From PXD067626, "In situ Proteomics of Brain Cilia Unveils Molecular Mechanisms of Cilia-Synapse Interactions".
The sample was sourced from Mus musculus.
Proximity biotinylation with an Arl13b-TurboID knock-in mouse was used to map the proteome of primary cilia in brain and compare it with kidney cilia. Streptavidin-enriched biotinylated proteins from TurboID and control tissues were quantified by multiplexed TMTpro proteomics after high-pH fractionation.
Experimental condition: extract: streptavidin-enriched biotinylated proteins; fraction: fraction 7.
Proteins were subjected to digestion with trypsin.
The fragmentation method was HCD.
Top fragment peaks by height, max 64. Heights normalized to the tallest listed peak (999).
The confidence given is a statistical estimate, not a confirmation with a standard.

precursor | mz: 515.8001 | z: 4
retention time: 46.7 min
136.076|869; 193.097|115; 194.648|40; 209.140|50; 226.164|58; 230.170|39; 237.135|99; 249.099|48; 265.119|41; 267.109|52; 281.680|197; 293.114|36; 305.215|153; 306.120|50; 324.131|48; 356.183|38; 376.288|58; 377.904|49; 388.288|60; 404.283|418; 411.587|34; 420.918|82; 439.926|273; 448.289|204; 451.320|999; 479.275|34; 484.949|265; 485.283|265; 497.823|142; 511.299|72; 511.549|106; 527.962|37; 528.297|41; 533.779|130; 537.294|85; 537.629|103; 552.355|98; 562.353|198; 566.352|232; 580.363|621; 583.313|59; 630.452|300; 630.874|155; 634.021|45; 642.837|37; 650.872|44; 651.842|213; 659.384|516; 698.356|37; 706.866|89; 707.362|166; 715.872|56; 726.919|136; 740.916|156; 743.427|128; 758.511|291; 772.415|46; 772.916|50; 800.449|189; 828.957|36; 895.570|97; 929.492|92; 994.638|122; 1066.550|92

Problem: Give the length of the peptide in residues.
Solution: Length: 12 residues.

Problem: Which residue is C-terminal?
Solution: That is lysine (K).

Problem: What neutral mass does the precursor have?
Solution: It comes to 2059.171 Da, via (m/z − 1.00728) × 4.

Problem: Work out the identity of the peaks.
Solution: 451.320 y1+ +K[+304.2071], 226.164 y1++, 580.363 y2+ +E, 743.427 y3+ +Y, 800.449 y4+ +G, 929.492 y5+ +E, 1066.550 y6+ +H, 533.779 y6++, 583.313 y7++ +V, 651.842 y8++ +H, 715.872 y9++ +Q, 772.415 y10++ +L, 828.957 y11++ +L, 404.283 b1+ +[+304.2071]-V, 630.452 b3+ +LL, 758.511 b4+ +Q, 895.570 b5+ +H, 448.289 b5++, 994.638 b6+ +V, 497.823 b6++, 566.352 b7++ +H, 377.904 b7+++, 630.874 b8++ +E, 420.918 b8+++, 659.384 b9++ +G, 439.926 b9+++, 740.916 b10++ +Y, 537.294 b11+++ +E, 562.353 y2-H2O+, 281.680 y2-H2O++, 642.837 y8-H2O++, 706.866 y9-H2O++, 707.362 y9-NH3++, 650.872 b9-NH3++, 376.288 a1+, 511.299 parent-H2O++++, 511.549 parent-NH3++++, 209.140 HV-CO internal, 237.135 HV internal, 249.099 HE-H2O internal, 265.119 YE-CO internal, 267.109 HE internal, 293.114 YE internal, 306.120 HEG-H2O internal, 324.131 HEG internal, 136.076 imm(Y), 305.215 cleaved tag, 537.629 b11+++ iso1, 772.916 y10++ iso1

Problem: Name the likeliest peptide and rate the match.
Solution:
#1 [+304.2071]-VLLQHVHEGYEK[+304.2071] (near certain, 99%)

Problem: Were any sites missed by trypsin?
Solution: Zero missed sites.

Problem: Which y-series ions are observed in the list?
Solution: y1, y2, y3, y4, y5, y6, y7, y8, y9, y10 and y11.